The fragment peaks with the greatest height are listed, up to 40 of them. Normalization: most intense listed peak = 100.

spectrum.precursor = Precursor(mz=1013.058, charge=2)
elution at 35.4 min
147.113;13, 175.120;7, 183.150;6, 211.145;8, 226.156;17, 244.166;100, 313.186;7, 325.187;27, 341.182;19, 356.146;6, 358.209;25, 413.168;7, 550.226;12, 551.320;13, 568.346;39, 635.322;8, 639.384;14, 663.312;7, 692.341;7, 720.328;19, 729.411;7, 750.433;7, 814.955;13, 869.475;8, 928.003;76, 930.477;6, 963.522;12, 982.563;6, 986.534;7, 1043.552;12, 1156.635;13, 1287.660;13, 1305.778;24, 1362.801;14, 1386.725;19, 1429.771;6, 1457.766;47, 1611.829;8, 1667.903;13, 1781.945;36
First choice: VAPEEH[Carbamidomethyl]PILLTEAPLNPK (0.75); alternatively something unlisted (0.25)
Neutral mass: 2024.101 Da
Peak identities: 147.113 = y1+, 183.150 = internal PI-CO, 211.145 = internal PI, 226.156 = y2-H2O+, 244.166 = y2+, 325.187 = internal PLN, 341.182 = y3-NH3+, 356.146 = internal PEE, 358.209 = y3+, 550.226 = internal PEEH[Carbamidomethyl], 551.320 = y5-NH3+, 568.346 = y5+, 639.384 = y6+, 692.341 = a6+, 720.328 = b6+, 750.433 = y13++, 814.955 = y14++, 869.475 = y8+, 928.003 = y16++, 930.477 = b8+, 963.522 = y17++, 982.563 = y9+, 1043.552 = b9+, 1156.635 = b10+, 1305.778 = y12+, 1386.725 = b12+, 1429.771 = a13+, 1457.766 = b13+, 1667.903 = b15+, 1781.945 = b16+

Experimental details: Enzyme used for proteolysis: trypsin. Mass spectrometer used: Q Exactive HF.